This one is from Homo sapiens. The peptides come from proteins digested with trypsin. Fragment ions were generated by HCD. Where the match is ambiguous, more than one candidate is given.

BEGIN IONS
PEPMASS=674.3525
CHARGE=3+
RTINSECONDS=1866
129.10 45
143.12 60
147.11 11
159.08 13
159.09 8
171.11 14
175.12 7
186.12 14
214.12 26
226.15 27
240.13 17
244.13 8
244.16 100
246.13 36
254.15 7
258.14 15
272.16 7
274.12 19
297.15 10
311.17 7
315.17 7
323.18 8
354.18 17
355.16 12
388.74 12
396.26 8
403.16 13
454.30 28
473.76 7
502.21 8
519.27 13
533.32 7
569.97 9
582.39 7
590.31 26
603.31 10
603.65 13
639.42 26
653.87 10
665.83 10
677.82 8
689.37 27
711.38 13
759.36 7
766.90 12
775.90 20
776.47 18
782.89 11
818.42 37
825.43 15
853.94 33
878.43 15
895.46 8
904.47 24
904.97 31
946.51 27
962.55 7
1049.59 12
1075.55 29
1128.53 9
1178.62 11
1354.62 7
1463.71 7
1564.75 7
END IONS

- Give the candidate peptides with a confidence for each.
  1. [+43.0058]-GITGVEDKESWHGKPLPK (very high)

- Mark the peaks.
  147.11: y1 | 244.16: y2 | 454.30: y4 | 582.39: y5 | 639.42: y6 | 388.74: y7(2+) | 962.55: y8 | 1049.59: y9 | 1178.62: y10 | 653.87: y11(2+) | 711.38: y12(2+) | 775.90: y13(2+) | 825.43: y14(2+) | 853.94: y15(2+) | 904.47: y16(2+) | 603.31: y16(3+) | 214.12: b2 | 315.17: b3 | 129.10: y1-H2O | 226.15: y2-H2O | 766.90: y13-H2O(2+) | 895.46: y16-H2O(2+) | 297.15: b3-H2O | 354.18: b4-H2O | 186.12: a2 | 159.08: int TG | 240.13: int KE-H2O | 244.13: int DK | 254.15: int ITG-H2O | 258.14: int KE | 272.16: int ITG | 323.18: int HGK | 396.26: int GKPL | 403.16: int ESW | 502.21: int EDKE | 159.09: immonium W | 603.65: y16(3+)+i | 904.97: y16(2+)+i